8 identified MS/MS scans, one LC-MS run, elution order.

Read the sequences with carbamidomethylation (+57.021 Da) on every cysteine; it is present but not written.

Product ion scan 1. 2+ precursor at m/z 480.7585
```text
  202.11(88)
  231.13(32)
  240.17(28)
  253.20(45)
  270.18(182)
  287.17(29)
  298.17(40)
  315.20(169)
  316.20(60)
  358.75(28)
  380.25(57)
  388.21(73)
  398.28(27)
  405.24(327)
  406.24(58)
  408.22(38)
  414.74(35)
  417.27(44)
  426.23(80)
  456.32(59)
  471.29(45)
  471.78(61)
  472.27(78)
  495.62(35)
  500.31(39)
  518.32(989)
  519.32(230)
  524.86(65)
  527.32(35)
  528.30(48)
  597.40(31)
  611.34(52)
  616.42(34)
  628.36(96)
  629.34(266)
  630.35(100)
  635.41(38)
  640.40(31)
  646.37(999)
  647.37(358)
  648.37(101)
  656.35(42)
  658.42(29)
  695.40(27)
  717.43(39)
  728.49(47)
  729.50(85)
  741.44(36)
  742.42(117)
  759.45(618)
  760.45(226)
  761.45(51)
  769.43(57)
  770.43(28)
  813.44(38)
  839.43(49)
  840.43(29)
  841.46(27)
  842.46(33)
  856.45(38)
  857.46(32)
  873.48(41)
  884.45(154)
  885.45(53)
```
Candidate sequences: {"SNLQIRET": "99%"}
Calculated monoisotopic mass: 959.5036 Da | Cleavages seen: 5 of 7
Interpreted peaks:
202.11,b2
231.13,y2-H2O
287.17,a3
298.17,b3-NH3
315.20,b3
388.21,y3-NH3
405.24,y3
406.24,y3 isotope
426.23,b4-NH3
500.31,y4-H2O
518.32,y4
519.32,y4 isotope
528.30,a5
628.36,y5-H2O
629.34,y5-NH3
630.35,y5-NH3 isotope
646.37,y5
647.37,y5 isotope
695.40,b6-NH3
741.44,y6-H2O
742.42,y6-NH3
759.45,y6
760.45,y6 isotope
813.44,a7
856.45,y7-NH3
873.48,y7

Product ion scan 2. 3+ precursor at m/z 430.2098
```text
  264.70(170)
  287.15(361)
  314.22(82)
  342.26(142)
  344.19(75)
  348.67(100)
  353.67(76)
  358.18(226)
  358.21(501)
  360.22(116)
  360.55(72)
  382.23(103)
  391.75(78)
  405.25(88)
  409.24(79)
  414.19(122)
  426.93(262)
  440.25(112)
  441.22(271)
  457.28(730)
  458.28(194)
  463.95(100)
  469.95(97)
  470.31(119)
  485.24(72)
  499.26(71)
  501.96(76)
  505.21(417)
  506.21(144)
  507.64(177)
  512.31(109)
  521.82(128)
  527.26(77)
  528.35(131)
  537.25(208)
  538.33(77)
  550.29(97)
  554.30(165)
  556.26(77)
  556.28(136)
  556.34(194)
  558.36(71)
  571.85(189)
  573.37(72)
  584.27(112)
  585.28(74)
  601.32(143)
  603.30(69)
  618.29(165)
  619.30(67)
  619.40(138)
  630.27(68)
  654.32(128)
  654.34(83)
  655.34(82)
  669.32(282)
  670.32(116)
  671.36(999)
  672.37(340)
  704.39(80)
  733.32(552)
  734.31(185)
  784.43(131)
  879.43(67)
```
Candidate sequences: {"SNRVVDLM(ox)AHM": "99%"}
Calculated monoisotopic mass: 1287.6064 Da | Cleavages seen: 6 of 10
Interpreted peaks:
287.15,y2
358.18,y3 or b3
440.25,b4-NH3
457.28,b4
458.28,b4 isotope
501.96,b9^2
505.21,y4
506.21,y4 isotope
556.34,b5
601.32,y10^2
618.29,y5
619.30,y5 isotope
671.36,b6
672.37,b6 isotope
733.32,y6
734.31,y6 isotope
784.43,b7

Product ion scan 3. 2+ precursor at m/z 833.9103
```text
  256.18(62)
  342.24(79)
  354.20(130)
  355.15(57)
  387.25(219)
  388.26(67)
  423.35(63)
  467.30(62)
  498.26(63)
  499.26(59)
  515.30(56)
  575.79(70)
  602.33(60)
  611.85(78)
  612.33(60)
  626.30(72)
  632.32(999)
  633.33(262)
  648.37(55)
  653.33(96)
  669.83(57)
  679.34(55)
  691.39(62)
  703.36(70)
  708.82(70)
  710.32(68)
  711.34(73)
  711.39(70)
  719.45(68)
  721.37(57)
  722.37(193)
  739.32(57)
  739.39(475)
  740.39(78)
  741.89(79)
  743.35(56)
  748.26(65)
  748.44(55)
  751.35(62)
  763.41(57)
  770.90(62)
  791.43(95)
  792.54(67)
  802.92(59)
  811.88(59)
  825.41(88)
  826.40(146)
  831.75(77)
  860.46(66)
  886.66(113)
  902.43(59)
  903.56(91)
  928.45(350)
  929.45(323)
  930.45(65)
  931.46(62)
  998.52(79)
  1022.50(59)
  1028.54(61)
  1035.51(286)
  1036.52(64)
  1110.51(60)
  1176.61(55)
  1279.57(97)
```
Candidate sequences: {"SGQPQQLPAQPPQQY": "90%"}
Calculated monoisotopic mass: 1665.8111 Da | Cleavages seen: 4 of 14
Interpreted peaks:
256.18,b3-NH3
342.24,a4
498.26,b5
626.30,b6
632.32,y5
633.33,y5 isotope
711.39,a7
721.37,b7-H2O
722.37,b7-NH3
739.39,b7
740.39,b7 isotope
743.35,y6-NH3
928.45,y8
1035.51,b10
1036.52,b10 isotope
1279.57,y11-H2O

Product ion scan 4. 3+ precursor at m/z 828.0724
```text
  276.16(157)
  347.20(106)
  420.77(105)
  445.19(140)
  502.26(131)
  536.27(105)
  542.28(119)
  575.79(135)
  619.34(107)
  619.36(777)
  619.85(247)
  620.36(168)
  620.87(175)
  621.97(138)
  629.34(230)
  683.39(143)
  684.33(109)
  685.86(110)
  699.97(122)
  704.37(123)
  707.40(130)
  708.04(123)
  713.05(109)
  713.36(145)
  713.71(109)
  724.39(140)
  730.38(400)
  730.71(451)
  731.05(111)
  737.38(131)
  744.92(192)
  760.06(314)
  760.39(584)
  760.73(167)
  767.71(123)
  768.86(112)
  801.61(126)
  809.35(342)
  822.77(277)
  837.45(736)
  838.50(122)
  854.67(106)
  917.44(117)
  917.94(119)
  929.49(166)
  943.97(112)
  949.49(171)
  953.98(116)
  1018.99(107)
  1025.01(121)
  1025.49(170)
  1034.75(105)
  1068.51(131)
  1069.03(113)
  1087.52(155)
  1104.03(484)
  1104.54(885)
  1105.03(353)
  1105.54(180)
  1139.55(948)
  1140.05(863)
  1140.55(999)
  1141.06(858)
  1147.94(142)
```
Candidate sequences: {"KKMGQAVPAPTGAPPGGQPDYSAAW": "90%"}
Calculated monoisotopic mass: 2481.2111 Da | Cleavages seen: 10 of 24
Interpreted peaks:
276.16,y2
347.20,y3
420.77,b8^2
445.19,b4
619.36,b13^2
744.92,b16^2
760.39,b24^3
809.35,y7
837.45,b18^2
943.97,b20^2
1025.49,b21^2
1068.51,b22^2
1104.54,b23^2
1139.55,b24^2

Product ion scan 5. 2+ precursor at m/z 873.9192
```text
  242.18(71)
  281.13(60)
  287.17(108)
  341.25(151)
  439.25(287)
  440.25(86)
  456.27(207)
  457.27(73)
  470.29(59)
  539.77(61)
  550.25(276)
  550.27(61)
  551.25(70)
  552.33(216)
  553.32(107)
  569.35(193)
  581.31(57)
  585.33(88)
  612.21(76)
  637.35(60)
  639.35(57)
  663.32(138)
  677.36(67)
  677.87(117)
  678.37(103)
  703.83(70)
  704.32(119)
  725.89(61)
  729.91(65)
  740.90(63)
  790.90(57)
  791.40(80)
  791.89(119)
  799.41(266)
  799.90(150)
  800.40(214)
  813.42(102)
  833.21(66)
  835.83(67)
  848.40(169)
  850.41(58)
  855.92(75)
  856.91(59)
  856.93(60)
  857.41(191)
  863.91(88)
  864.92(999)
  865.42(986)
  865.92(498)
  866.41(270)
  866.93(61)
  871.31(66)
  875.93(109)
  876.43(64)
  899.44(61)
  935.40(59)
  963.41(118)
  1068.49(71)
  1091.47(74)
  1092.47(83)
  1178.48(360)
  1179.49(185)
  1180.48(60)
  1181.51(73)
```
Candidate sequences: {"QLVDISQDNALRDEM": "99%"}
Calculated monoisotopic mass: 1745.8254 Da | Cleavages seen: 10 of 14
Interpreted peaks:
242.18,b2
341.25,b3
439.25,b4-NH3
440.25,b4-NH3 isotope
456.27,b4
457.27,b4 isotope
550.25,y4
552.33,b5-NH3
553.32,b5-NH3 isotope
569.35,b5
639.35,b6-NH3
663.32,y5
703.83,y12^2
799.41,b14^2
848.40,y7
864.92,precursor-H2O^2
899.44,b8
963.41,y8
1091.47,y9
1178.48,y10
1179.49,y10 isotope

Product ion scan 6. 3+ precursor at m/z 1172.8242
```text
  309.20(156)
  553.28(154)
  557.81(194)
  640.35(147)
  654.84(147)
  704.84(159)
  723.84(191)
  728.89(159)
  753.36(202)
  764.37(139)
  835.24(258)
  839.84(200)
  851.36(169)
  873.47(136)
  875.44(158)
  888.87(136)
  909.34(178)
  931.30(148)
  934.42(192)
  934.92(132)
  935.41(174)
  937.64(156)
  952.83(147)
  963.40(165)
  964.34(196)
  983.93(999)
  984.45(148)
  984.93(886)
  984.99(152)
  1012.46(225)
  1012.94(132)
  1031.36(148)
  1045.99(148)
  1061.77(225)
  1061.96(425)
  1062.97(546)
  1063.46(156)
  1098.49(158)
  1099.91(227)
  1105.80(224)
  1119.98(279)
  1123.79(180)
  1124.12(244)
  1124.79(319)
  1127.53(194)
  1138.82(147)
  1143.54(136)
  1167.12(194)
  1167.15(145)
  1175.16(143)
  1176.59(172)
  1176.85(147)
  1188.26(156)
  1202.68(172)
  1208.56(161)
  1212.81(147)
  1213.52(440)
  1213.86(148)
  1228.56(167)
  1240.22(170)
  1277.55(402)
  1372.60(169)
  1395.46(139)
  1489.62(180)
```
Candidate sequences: {"SEAREDMAALEKDYEEVGVDSVEGEGEEEGEE": "90%"}
Calculated monoisotopic mass: 3515.4530 Da | Cleavages seen: 8 of 31
Interpreted peaks:
723.84,b13^2
934.42,b16^2
964.34,y9
983.93,b17^2
1012.46,b18^2
1061.96,b19^2 or b29^3
1119.98,b20^2
1124.12,b31^3
1167.12,precursor-H2O^3
1212.81,b22^2
1277.55,b23^2

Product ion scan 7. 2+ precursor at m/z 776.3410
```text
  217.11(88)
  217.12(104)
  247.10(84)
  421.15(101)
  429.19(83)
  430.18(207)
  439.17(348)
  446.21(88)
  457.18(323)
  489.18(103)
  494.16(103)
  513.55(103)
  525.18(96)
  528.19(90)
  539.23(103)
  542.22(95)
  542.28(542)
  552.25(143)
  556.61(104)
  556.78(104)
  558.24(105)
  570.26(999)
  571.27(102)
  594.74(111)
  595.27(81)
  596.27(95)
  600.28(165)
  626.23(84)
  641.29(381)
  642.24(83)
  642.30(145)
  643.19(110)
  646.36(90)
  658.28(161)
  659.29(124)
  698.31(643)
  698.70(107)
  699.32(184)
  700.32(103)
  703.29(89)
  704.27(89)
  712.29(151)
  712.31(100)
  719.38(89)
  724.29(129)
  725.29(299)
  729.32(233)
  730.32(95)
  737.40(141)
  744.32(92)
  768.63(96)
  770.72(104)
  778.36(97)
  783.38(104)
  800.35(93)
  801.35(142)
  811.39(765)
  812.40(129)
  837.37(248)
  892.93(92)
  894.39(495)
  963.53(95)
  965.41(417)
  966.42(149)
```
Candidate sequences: {"QESEIAGIENDEAF": "90%"}
Calculated monoisotopic mass: 1550.6736 Da | Cleavages seen: 5 of 13
Interpreted peaks:
446.21,a4
457.18,b4-NH3
570.26,b5-NH3
571.27,b5-NH3 isotope
595.27,y5
641.29,b6-NH3
642.24,b6-NH3 isotope
658.28,b6
698.31,b7-NH3
724.29,y6
811.39,b8-NH3
812.40,b8-NH3 isotope
837.37,y7
894.39,y8
965.41,y9
966.42,y9 isotope

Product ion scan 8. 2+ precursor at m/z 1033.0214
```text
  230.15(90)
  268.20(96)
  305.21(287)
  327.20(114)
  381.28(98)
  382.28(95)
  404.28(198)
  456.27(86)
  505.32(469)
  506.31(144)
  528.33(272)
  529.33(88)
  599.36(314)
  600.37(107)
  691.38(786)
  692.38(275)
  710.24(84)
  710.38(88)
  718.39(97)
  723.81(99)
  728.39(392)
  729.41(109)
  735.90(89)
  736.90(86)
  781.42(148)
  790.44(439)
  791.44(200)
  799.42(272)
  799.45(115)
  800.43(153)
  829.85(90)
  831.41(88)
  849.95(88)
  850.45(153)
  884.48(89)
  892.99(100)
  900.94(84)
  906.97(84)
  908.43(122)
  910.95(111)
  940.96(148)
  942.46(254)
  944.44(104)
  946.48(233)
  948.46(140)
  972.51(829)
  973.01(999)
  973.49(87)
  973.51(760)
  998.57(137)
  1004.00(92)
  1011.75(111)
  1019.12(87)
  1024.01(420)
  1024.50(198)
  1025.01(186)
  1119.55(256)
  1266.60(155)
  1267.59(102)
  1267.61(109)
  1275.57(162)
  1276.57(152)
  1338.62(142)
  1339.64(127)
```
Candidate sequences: {"IATLEAEAFDDVVGETVGKT": "99%"}
Calculated monoisotopic mass: 2064.0263 Da | Cleavages seen: 11 of 19
Interpreted peaks:
230.15,y2-H2O
268.20,b3-H2O
305.21,y3
381.28,b4-H2O
404.28,y4
505.32,y5
506.31,y5 isotope
528.33,b5
529.33,b5 isotope
599.36,b6
600.37,b6 isotope
691.38,y7
692.38,y7 isotope
710.38,b7-H2O
728.39,b7
729.41,b7 isotope
781.42,b8-H2O
790.44,y8
791.44,y8 isotope
799.42,b8
940.96,y18^2
946.48,b9
1024.01,precursor-H2O^2
1119.55,y11
1266.60,y12
1267.59,y12 isotope
1275.57,b12
1276.57,b12 isotope

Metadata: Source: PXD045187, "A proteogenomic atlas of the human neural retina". The sample derives from Homo sapiens. Sample conditions: material: neural retina; clinical group: healthy (no visual impairment). Peptides were generated by digestion with chymotrypsin. Instrument for these spectra: timsTOF Pro 2. Fragment m/z values are accurate only to about 0.5.